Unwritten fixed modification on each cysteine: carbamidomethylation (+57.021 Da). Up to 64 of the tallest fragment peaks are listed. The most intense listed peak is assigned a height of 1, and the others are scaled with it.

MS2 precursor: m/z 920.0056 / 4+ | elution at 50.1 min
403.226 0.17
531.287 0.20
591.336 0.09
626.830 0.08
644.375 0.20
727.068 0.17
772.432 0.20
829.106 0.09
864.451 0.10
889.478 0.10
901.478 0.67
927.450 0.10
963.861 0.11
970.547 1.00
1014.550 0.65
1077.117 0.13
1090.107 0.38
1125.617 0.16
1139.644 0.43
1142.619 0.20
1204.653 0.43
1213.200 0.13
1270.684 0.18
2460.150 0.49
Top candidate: SPVGQFLSQILVSHPHLVPAAVEQQLEQLQIDR (probable)
Modified residues: none
Formula: C165H266N46O49
Calculated mass: 3675.9737 Da
Mass error: +5.3 ppm
Matched intensity: 80%
Bond coverage: 13 of 32
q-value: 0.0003
Fragment assignments: [(970.547, "b18++"), (901.478, "y7"), (1014.550, "y8"), (1139.644, "b22++"), (1204.653, "y21++"), (1090.107, "b21++"), (644.375, "y5"), (772.432, "y6"), (1142.619, "y9"), (531.287, "y4"), (1270.684, "y10"), (727.068, "b21+++"), (403.226, "y3"), (864.451, "b16++"), (927.450, "b9-NH3"), (626.830, "y10-H2O++")]

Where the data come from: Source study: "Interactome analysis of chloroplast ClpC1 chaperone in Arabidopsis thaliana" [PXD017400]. The sample material stems from Arabidopsis thaliana. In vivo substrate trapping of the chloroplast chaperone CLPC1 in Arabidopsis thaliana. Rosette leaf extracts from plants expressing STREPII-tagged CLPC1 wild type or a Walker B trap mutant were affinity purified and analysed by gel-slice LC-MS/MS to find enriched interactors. Conditions of this sample: material: rosette leaf, StrepTactin affinity eluate. Protease for the digest: trypsin. The mass spectrometer was Q Exactive.